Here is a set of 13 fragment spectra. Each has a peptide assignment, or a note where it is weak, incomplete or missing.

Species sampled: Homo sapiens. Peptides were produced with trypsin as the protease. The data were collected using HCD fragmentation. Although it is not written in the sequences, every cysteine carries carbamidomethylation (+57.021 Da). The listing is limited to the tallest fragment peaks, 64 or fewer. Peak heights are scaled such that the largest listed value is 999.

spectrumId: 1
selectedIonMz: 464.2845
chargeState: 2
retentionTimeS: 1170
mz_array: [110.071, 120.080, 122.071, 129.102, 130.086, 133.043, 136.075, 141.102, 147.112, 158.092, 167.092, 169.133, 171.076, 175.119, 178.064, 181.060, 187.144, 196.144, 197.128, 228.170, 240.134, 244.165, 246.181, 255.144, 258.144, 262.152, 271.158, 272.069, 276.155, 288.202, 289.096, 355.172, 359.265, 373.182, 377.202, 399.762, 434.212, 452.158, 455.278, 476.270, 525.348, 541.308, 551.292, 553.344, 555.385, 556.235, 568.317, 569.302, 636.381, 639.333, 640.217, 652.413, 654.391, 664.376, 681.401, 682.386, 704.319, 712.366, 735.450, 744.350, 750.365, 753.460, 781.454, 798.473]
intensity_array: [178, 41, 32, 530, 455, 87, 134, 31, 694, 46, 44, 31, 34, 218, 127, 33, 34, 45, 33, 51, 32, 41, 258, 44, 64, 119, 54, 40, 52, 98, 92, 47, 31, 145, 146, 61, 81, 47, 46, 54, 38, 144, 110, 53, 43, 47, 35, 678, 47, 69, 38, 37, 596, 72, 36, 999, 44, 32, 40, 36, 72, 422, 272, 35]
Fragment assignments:
* 147.11 = y1 +K
* 246.18 = y2 +V
* 359.27 = y3 +I
* 555.39 = y5 +PV
* 399.76 = y7(2+) +SR
* 373.18 = b3 +ESR
* 569.30 = b5 +PV
* 682.39 = b6 +I
* 781.45 = b7 +V
* 129.10 = y1-H2O
* 130.09 = y1-NH3
* 228.17 = y2-H2O
* 355.17 = b3-H2O
* 551.29 = b5-H2O
* 664.38 = b6-H2O
* 541.31 = a5
* 654.39 = a6
* 753.46 = a7
* 455.28 = prec-H2O(2+)
* 169.13 = internal-PV-CO
* 197.13 = internal-PV
Assignment: ESRPVIVK - good
Neutral mass: 926.554 Da

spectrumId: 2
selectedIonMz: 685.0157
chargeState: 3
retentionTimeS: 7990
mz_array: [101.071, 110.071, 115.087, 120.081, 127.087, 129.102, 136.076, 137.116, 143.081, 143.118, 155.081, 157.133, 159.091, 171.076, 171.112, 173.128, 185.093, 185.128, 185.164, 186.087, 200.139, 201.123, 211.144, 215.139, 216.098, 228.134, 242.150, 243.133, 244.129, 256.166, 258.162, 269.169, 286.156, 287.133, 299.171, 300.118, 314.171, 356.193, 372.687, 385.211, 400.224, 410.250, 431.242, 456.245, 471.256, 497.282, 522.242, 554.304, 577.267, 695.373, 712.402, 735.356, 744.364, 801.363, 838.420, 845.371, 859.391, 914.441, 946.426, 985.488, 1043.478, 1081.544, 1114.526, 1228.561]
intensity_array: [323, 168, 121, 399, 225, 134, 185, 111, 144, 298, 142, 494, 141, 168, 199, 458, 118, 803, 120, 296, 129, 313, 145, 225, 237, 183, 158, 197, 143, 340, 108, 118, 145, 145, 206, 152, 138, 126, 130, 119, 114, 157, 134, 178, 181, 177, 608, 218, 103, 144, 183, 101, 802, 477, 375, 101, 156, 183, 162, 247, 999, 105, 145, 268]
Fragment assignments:
* 431.24 = y3 +HFK
* 744.36 = y6 +PSE
* 372.69 = y6(2+)
* 859.39 = y7 +D
* 946.43 = y8 +S
* 1043.48 = y9 +P
* 522.24 = y9(2+)
* 185.13 = b2 +IA
* 256.17 = b3 +A
* 129.10 = y1-H2O
* 157.13 = a2
* 228.13 = internal-GIG
* 242.15 = internal-AAV
* 299.17 = internal-AGIG
* 300.12 = internal-PSD
* 110.07 = immonium H
* 120.08 = immonium F
Assignment: IAAVN[+0.9840]LAGIGEPSDPSEHFK - fair / IAAVNLAGIGEPSDPSEHFK as its M+1 isotope - speculative
The extra dalton could be deamidation or an isotope peak.
Neutral mass: 2052.025 Da

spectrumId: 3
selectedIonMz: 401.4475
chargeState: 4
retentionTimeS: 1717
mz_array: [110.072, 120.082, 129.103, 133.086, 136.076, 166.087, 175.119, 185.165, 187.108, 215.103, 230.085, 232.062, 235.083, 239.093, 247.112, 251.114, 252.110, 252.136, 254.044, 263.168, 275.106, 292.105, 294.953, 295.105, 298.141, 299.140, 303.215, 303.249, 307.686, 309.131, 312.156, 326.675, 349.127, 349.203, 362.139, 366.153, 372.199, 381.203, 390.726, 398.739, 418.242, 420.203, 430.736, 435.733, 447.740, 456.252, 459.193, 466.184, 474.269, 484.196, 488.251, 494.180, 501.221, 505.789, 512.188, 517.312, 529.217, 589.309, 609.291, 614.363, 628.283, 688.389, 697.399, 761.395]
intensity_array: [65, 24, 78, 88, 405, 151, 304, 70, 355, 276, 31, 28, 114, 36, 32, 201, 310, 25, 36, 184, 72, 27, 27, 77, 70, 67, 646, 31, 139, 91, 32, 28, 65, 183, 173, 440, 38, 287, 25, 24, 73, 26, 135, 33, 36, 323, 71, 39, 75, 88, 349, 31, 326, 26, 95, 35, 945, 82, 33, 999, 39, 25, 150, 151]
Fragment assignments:
* 175.12 = y1 +R
* 303.22 = y2 +K
* 418.24 = y3 +D
* 517.31 = y4 +V
* 614.36 = y5 +P
* 307.69 = y5(2+)
* 761.40 = y6 +M[+15.9949]
* 381.20 = y6(2+)
* 430.74 = y7(2+) +V
* 488.25 = y8(2+) +D
* 252.11 = b2 +NH
* 309.13 = b3 +G
* 366.15 = b4 +G
* 529.22 = b5 +Y
* 628.28 = b6 +V
* 697.40 = y6-CH4SO
* 349.20 = y6-CH4SO(2+)
* 372.20 = y6-H2O(2+)
* 398.74 = y7-CH4SO(2+)
* 456.25 = y8-CH4SO(2+)
* 235.08 = b2-NH3
* 292.11 = b3-NH3
* 349.13 = b4-NH3
* 512.19 = b5-NH3
* 501.22 = a5
* 187.11 = internal-VD-CO
* 215.10 = internal-VD
* 247.11 = internal-VM[+15.9949]
* 312.16 = internal-PVD
* 362.14 = internal-DVM[+15.9949]
* 459.19 = internal-DVM[+15.9949]P
* 110.07 = immonium H
* 136.08 = immonium Y
Assignment: NHGGYVDVM[+15.9949]PVDKR - firm
Neutral mass: 1601.761 Da

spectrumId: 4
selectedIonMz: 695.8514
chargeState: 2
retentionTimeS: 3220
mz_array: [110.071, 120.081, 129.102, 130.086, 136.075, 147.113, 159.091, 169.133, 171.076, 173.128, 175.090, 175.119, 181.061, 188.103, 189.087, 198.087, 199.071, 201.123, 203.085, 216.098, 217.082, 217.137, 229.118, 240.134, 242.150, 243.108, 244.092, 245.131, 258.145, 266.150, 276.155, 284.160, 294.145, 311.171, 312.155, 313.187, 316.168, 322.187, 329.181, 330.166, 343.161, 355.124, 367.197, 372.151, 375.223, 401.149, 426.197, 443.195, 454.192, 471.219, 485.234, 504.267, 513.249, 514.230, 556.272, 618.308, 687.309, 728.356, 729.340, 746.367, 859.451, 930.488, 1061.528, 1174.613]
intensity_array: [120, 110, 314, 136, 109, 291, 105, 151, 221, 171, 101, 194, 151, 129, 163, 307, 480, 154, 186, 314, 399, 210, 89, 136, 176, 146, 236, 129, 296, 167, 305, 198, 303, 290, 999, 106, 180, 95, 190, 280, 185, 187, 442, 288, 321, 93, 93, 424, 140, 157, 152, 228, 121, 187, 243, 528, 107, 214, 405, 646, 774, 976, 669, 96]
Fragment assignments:
* 147.11 = y1 +K
* 276.16 = y2 +E
* 375.22 = y3 +V
* 504.27 = y4 +E
* 618.31 = y5 +N
* 746.37 = y6 +Q
* 859.45 = y7 +I
* 930.49 = y8 +A
* 1061.53 = y9 +M
* 1174.61 = y10 +I
* 216.10 = b2 +QS
* 329.18 = b3 +I
* 129.10 = y1-H2O
* 130.09 = y1-NH3
* 258.15 = y2-H2O
* 728.36 = y6-H2O
* 729.34 = y6-NH3
* 198.09 = b2-H2O
* 199.07 = b2-NH3
* 311.17 = b3-H2O
* 312.16 = b3-NH3
* 443.20 = b4-NH3
* 513.25 = b5-H2O
* 514.23 = b5-NH3
* 188.10 = a2
* 173.13 = internal-SI-CO
* 175.09 = internal-MA-CO
* 201.12 = internal-SI
* 203.09 = internal-MA
* 217.14 = internal-IM-CO
* 229.12 = internal-EV
* 242.15 = internal-IQ
* 243.11 = internal-QN
* 244.09 = internal-NE
* 245.13 = internal-IM
* 313.19 = internal-AIQ
* 316.17 = internal-IMA
* 343.16 = internal-NEV
* 372.15 = internal-QNE
* 471.22 = internal-QNEV
* 485.23 = internal-IQNE
Assignment: QSIMAIQNEVEK as its M+1 isotope - fair / Q[+0.9840]SIMAIQNEVEK - speculative
The extra dalton could be deamidation or an isotope peak.
Neutral mass: 1389.688 Da (M+1 peak)

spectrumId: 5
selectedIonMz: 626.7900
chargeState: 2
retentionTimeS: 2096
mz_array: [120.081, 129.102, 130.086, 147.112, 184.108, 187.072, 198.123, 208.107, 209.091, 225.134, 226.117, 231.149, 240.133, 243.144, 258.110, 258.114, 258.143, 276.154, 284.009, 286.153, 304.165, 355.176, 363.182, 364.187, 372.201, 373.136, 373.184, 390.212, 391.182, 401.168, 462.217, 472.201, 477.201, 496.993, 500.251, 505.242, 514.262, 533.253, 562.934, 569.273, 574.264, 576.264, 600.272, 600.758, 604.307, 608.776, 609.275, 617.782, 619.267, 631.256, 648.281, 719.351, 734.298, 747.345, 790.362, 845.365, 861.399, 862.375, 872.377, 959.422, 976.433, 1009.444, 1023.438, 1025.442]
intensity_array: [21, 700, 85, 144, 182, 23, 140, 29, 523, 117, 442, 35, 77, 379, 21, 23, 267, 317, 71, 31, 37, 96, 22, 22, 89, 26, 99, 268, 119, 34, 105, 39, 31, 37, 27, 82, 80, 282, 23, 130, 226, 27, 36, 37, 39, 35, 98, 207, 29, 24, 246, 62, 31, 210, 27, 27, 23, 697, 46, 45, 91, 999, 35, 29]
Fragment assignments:
* 147.11 = y1 +K
* 276.15 = y2 +E
* 391.18 = y3 +D
* 462.22 = y4 +A
* 533.25 = y5 +A
* 648.28 = y6 +D
* 747.35 = y7 +V
* 862.38 = y8 +D
* 1009.44 = y9 +F
* 569.27 = y10(2+) +K
* 243.14 = b2 +NK
* 390.21 = b3 +F
* 505.24 = b4 +D
* 604.31 = b5 +V
* 861.40 = b8 +DAA
* 976.43 = b9 +D
* 129.10 = y1-H2O
* 130.09 = y1-NH3
* 258.14 = y2-H2O
* 631.26 = y6-NH3
* 225.13 = b2-H2O
* 226.12 = b2-NH3
* 372.20 = b3-H2O
* 373.18 = b3-NH3
* 617.78 = prec-NH3(2+)
* 187.07 = internal-DA
* 258.11 = internal-DAA
* 373.14 = internal-DAAD
* 120.08 = immonium F
Assignment: NKFDVDAADEK as its M+1 isotope - good
Neutral mass: 1251.565 Da (M+1 peak)

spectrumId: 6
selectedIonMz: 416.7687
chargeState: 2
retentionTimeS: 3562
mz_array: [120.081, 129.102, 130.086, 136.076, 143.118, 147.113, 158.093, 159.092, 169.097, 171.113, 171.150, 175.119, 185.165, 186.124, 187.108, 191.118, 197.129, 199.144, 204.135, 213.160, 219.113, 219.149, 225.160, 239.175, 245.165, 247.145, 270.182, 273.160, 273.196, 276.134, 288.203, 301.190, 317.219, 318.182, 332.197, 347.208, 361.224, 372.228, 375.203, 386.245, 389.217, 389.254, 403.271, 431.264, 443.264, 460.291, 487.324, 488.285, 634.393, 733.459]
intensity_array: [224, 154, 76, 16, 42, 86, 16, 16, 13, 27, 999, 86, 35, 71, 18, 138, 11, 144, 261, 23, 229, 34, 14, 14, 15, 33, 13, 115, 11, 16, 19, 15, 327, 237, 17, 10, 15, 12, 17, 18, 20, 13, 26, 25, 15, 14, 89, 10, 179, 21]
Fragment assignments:
* 147.11 = y1 +K
* 204.14 = y2 +G
* 317.22 = y3 +L
* 487.32 = y5 +AV
* 634.39 = y6 +F
* 733.46 = y7 +V
* 199.14 = b2 +VV
* 129.10 = y1-H2O
* 130.09 = y1-NH3
* 186.12 = y2-H2O
* 187.11 = y2-NH3
* 171.15 = a2
* 143.12 = internal-AV-CO
* 171.11 = internal-AV
* 185.17 = internal-VL-CO
* 191.12 = internal-FA-CO
* 213.16 = internal-VL
* 219.11 = internal-FA
* 219.15 = internal-VF-CO
* 247.15 = internal-VF
* 270.18 = internal-VLG
* 318.18 = internal-VFA
* 431.26 = internal-FAVL
* 120.08 = immonium F
Assignment: VVFAVLGK - firm
Neutral mass: 831.523 Da

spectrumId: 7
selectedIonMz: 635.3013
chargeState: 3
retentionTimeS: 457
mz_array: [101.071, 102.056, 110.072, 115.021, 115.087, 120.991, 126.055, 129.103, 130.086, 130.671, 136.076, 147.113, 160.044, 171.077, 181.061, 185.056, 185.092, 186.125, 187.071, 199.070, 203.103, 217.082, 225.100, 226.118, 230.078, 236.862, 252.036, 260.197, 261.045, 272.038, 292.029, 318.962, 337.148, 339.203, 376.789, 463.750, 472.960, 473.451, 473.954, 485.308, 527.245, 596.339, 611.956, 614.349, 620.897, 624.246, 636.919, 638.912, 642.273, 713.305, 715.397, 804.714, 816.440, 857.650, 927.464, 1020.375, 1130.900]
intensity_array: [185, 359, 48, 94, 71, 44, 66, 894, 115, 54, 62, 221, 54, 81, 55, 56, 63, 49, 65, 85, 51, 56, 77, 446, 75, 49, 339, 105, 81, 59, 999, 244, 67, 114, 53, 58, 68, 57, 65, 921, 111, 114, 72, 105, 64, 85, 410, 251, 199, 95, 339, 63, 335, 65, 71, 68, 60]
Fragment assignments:
* 147.11 = y1 +K
* 260.20 = y2 +L
* 485.31 = y4 +PQ
* 614.35 = y5 +E
* 715.40 = y6 +T
* 816.44 = y7 +T
* 217.08 = b2 +ES
* 129.10 = y1-H2O
* 130.09 = y1-NH3
* 596.34 = y5-H2O
* 463.75 = y8-H2O(2+)
* 199.07 = b2-H2O
* 527.25 = b5-H2O
* 642.27 = b6-H2O
* 713.31 = b7-H2O
* 102.06 = a1
* 339.20 = internal-PQL
* 101.07 = immonium Q
Assignment: ESEKADANN[+0.9840]QTTEPQLK - speculative / ESEKADAN[+0.9840]NQTTEPQLK - speculative / ESEKADANNQ[+0.9840]TTEPQLK - speculative
The site of the modification is ambiguous.
Neutral mass: 1902.882 Da

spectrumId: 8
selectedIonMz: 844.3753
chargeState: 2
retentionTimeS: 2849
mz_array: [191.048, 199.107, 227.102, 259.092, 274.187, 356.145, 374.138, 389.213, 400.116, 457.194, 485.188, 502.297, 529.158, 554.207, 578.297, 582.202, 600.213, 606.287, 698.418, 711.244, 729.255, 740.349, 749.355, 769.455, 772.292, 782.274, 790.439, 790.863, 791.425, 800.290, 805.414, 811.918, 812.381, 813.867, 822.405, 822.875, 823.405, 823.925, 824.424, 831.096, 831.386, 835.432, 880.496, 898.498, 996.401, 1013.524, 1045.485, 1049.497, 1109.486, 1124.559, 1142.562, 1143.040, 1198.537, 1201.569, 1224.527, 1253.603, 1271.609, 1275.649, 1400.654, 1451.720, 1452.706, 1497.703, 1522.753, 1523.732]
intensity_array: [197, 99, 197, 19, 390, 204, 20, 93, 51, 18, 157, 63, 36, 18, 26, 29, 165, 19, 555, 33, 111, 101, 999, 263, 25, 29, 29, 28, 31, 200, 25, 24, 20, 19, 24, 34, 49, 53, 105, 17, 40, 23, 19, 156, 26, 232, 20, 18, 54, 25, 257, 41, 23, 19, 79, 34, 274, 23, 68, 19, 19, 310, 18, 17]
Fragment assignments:
* 274.19 = y2 +VR
* 389.21 = y3 +D
* 502.30 = y4 +L
* 698.42 = y6 +PV
* 769.46 = y7 +A
* 898.50 = y8 +E
* 1013.52 = y9 +D
* 1142.56 = y10 +E
* 1271.61 = y11 +E
* 1400.65 = y12 +E
* 1497.70 = y13 +P
* 749.36 = y13(2+)
* 191.05 = b1 +[+43.0058]-M[+15.9949]
* 1124.56 = y10-H2O
* 1253.60 = y11-H2O
* 740.35 = y13-H2O(2+)
* 812.38 = prec-CH4SO(2+)
* 199.11 = internal-PE-CO
* 227.10 = internal-PE
* 259.09 = internal-EE
* 356.15 = internal-PEE
* 485.19 = internal-PEEE
* 600.21 = internal-PEEED
* 729.26 = internal-PEEEDE
Assignment: [+43.0058]-M[+15.9949]PEEEDEAPVLDVR - firm
Neutral mass: 1686.736 Da

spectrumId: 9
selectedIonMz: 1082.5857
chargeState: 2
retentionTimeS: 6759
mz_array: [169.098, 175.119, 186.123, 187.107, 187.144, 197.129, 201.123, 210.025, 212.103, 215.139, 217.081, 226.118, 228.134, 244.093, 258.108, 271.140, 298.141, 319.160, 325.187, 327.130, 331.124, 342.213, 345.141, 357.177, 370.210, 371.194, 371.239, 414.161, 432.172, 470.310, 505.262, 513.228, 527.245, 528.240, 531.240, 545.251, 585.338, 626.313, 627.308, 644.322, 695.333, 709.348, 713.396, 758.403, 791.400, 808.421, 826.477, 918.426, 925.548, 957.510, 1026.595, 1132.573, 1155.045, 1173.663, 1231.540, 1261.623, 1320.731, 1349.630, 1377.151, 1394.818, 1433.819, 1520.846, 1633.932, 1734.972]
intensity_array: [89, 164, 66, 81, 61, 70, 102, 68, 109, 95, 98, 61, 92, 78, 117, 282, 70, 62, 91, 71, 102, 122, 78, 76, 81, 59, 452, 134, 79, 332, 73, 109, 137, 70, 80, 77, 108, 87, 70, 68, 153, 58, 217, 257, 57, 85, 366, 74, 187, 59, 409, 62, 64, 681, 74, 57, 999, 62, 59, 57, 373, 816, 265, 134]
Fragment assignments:
* 175.12 = y1 +R
* 371.24 = y3 +PV
* 470.31 = y4 +V
* 585.34 = y5 +D
* 713.40 = y6 +Q
* 826.48 = y7 +L
* 925.55 = y8 +V
* 1026.60 = y9 +T
* 1173.66 = y10 +F
* 1320.73 = y11 +F
* 1433.82 = y12 +L
* 1520.85 = y13 +S
* 1633.93 = y14 +L
* 1734.97 = y15 +T
* 187.11 = b2 +VS
* 531.24 = b5 +N[+0.9840]QT
* 644.32 = b6 +L
* 169.10 = b2-H2O
* 513.23 = b5-H2O
* 626.31 = b6-H2O
* 187.14 = internal-TL-CO
* 197.13 = internal-VP
* 201.12 = internal-LS
* 215.14 = internal-TL
* 244.09 = internal-N[+0.9840]Q
* 327.13 = internal-N[+0.9840]QT-H2O
* 331.12 = internal-SN[+0.9840]Q
* 345.14 = internal-N[+0.9840]QT
* 357.18 = internal-LQD
* 432.17 = internal-SN[+0.9840]QT
Assignment: VSN[+0.9840]QTLSLFFTVLQDVPVR - fair / VSNQ[+0.9840]TLSLFFTVLQDVPVR - speculative
The site of the modification is ambiguous.
Neutral mass: 2163.157 Da

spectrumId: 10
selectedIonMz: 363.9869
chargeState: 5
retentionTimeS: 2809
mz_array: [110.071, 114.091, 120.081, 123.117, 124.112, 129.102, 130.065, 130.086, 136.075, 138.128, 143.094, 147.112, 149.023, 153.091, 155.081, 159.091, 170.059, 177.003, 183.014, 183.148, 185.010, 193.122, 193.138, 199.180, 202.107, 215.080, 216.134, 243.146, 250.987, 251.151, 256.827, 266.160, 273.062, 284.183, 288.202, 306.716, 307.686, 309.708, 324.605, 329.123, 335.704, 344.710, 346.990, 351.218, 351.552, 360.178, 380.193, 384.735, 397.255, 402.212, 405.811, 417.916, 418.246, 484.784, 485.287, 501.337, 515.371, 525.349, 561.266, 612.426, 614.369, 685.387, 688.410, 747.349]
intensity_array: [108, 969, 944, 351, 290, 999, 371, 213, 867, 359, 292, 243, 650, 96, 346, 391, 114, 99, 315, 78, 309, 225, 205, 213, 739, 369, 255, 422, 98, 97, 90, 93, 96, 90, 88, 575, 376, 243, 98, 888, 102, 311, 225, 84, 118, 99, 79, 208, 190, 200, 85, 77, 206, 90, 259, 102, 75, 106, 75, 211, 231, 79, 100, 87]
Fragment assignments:
* 147.11 = y1 +K
* 397.26 = y3 +IH
* 525.35 = y4 +K
* 688.41 = y5 +Y
* 344.71 = y5(2+)
* 418.25 = y6(2+) +F
* 129.10 = y1-H2O
* 130.09 = y1-NH3
* 266.16 = y2-H2O
* 561.27 = b5-H2O
* 747.35 = b6-H2O
* 110.07 = immonium H
* 120.08 = immonium F
* 136.08 = immonium Y
* 159.09 = immonium W
Assignment: EASKYWDTFYKIHK - good
Neutral mass: 1814.898 Da

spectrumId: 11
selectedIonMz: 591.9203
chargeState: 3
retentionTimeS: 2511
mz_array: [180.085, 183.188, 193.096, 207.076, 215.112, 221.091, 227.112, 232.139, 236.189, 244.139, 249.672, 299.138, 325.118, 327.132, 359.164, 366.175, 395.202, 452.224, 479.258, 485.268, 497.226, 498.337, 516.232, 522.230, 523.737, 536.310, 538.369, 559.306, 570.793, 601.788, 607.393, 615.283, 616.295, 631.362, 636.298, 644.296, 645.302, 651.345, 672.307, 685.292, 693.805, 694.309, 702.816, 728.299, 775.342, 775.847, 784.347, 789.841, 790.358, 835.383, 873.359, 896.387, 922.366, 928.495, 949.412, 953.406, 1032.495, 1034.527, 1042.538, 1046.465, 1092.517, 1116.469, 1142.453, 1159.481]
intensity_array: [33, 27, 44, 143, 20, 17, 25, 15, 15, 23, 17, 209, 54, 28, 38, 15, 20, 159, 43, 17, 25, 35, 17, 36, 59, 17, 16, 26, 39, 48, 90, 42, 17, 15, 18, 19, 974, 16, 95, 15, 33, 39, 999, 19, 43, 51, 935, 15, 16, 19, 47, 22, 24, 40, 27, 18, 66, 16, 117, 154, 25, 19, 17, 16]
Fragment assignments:
* 232.14 = y2 +GR
* 395.20 = y3 +Y
* 452.22 = y4 +G
* 615.28 = y5 +Y
* 672.31 = y6 +G
* 949.41 = y9 +GGY
* 1046.47 = y10 +P
* 523.74 = y10(2+)
* 601.79 = y11(2+) +R
* 645.30 = y12(2+) +S
* 702.82 = y13(2+) +D
* 784.35 = y14(2+) +Y
* 207.08 = b1 +[+43.0058]-Y
* 728.30 = b5
* 1159.48 = b10
* 215.11 = y2-NH3
* 636.30 = y12-H2O(2+)
* 693.81 = y13-H2O(2+)
* 694.31 = y13-NH3(2+)
* 775.34 = y14-H2O(2+)
* 922.37 = b8-NH3
* 1142.45 = b10-NH3
* 193.10 = internal-GY-CO
* 221.09 = internal-GY
* 244.14 = internal-SR
* 359.16 = internal-DSR
* 522.23 = internal-YDSR
* 775.85 = y14-H2O(2+) isotope
Assignment: [+43.0058]-YYDSRPGGYGYGYGR - firm
Neutral mass: 1772.739 Da

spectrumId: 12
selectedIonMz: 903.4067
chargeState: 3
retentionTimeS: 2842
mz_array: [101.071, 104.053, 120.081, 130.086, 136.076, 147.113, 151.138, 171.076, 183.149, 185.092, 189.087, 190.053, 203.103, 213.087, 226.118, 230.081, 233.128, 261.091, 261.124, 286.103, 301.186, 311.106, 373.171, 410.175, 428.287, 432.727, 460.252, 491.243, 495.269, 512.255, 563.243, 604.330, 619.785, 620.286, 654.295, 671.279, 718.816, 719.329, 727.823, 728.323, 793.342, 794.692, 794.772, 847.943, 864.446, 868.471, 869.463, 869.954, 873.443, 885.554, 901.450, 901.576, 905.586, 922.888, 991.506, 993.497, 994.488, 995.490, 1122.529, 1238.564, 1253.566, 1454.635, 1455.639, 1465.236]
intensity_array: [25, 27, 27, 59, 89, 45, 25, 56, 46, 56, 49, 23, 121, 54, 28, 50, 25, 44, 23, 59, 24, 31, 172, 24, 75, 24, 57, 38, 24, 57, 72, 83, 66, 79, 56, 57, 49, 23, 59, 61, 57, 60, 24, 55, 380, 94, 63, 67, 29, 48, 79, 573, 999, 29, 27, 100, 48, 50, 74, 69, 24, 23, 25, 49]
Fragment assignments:
* 147.11 = y1 +K
* 491.24 = y4 +QES
* 604.33 = y5 +L
* 864.45 = y7 +PY
* 432.73 = y7(2+)
* 993.50 = y8 +E
* 1122.53 = y9 +E
* 1253.57 = y10 +M
* 1238.56 = b11
* 619.79 = b11(2+)
* 1454.64 = b13 +SE
* 727.82 = b13(2+)
* 793.34 = b14(2+) +M
* 130.09 = y1-NH3
* 654.30 = b12-H2O(2+)
* 718.82 = b13-H2O(2+)
* 183.15 = a2
* 101.07 = immonium Q
* 104.05 = immonium M
* 136.08 = immonium Y
* 620.29 = b11(2+) isotope
* 728.32 = b13(2+) isotope
* 1455.64 = b13 isotope
Assignment: LPQQDHTTTTDSEMEEPYLQESK as its M+1 isotope - good
Neutral mass: 2707.198 Da (M+1 peak)

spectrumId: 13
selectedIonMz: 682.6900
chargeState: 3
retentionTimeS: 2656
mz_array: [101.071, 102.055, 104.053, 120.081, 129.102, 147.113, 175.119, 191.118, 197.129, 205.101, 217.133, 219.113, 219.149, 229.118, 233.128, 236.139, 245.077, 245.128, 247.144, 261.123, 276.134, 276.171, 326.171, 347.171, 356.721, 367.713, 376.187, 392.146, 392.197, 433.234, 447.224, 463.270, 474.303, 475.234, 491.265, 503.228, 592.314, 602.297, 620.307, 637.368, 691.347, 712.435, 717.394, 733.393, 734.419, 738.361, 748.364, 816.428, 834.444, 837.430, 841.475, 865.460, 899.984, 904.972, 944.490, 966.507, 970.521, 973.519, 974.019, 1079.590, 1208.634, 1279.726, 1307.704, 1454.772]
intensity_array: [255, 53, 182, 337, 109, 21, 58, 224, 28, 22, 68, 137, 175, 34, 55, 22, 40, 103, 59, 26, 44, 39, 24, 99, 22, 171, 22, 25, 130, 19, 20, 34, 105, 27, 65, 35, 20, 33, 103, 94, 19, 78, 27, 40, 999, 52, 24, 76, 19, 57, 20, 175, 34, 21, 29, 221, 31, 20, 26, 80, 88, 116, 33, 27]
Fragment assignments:
* 175.12 = y1 +R
* 474.30 = y4 +SVI
* 637.37 = y5 +Y
* 734.42 = y6 +P
* 367.71 = y6(2+)
* 865.46 = y7 +M
* 433.23 = y7(2+)
* 966.51 = y8 +T
* 1079.59 = y9 +L
* 1208.63 = y10 +E
* 1307.70 = y11 +V
* 1454.77 = y12 +F
* 219.11 = b2 +AF
* 347.17 = b3 +Q
* 738.36 = b6 +PFF
* 837.43 = b7 +V
* 717.39 = y6-NH3
* 904.97 = y15-H2O(2+)
* 191.12 = a2
* 217.13 = internal-PF-CO
* 219.15 = internal-FV-CO
* 229.12 = internal-VE
* 233.13 = internal-PY-CO
* 245.13 = internal-PF
* 247.14 = internal-FV
* 261.12 = internal-PY
* 276.13 = internal-FQ
* 376.19 = internal-FVE
* 392.20 = internal-PFF
* 447.22 = internal-PYSV
* 491.27 = internal-PFFV
* 620.31 = internal-PFFVE
* 733.39 = internal-PFFVEL
* 101.07 = immonium Q
* 102.06 = immonium E
* 104.05 = immonium M
* 120.08 = immonium F
Assignment: AFQPFFVELTMPYSVIR as its M+1 isotope - good
Neutral mass: 2045.048 Da (M+1 peak)